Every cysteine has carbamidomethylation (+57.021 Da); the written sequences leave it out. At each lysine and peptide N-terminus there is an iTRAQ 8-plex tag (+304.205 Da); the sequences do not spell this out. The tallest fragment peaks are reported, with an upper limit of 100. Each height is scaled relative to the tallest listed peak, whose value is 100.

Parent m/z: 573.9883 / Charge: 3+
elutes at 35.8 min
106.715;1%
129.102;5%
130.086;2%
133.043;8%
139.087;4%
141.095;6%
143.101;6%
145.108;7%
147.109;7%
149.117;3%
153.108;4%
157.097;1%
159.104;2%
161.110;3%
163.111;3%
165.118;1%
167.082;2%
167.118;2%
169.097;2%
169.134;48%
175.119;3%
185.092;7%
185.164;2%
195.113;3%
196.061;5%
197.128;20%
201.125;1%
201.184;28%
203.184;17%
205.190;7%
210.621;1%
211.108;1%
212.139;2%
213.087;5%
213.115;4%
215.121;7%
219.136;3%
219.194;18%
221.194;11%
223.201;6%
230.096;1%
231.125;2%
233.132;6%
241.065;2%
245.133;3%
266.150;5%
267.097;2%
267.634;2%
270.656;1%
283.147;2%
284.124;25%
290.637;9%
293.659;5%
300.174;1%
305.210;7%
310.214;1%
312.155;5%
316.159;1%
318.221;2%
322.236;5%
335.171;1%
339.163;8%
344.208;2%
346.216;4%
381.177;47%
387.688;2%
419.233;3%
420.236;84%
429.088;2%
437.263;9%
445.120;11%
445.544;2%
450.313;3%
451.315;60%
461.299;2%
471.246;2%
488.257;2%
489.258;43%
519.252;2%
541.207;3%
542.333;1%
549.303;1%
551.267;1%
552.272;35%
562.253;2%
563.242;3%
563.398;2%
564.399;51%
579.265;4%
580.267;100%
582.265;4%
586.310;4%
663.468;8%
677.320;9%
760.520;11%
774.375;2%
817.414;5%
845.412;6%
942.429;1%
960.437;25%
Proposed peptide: DCPPADPVIK
Conf.: confident, 99%
Modifications: only the fixed ones; Calculated monoisotopic mass: 1718.9487 Da; Mass error: -3.2 ppm; Explained intensity: 63%; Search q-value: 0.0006; Neutral mass: 1718.943 Da
Peak identities:
mz,ion
580.27,b2
420.24,b1
451.32,y1
564.40,y2
169.13,internal PV-CO
381.18,internal PPAD
552.27,a2
960.44,b6
284.12,internal PAD
197.13,internal PV
760.52,y4
677.32,b3
133.04,imm C(cam)
663.47,y3
305.21,intact tag
185.09,internal DP-CO
845.41,b5
213.09,internal DP
266.15,internal PPA
312.16,internal DPV
817.41,a5
195.11,internal PP
169.10,internal PA
167.12,internal PP-CO
562.25,b2-H2O
774.38,b4
942.43,b6-H2O
310.21,internal PVI

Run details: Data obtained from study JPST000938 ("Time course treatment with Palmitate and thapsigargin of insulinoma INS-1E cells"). Sampled organism(s): Rattus rattus. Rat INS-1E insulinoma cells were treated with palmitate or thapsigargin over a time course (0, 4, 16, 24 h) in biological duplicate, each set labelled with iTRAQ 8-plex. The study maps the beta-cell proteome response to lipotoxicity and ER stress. Conditions of this sample: material: INS-1E insulinoma cells; strain: INS-1E. The enzyme used for digestion was trypsin. The spectra come from LTQ Orbitrap Velos, and fragmentation was by HCD.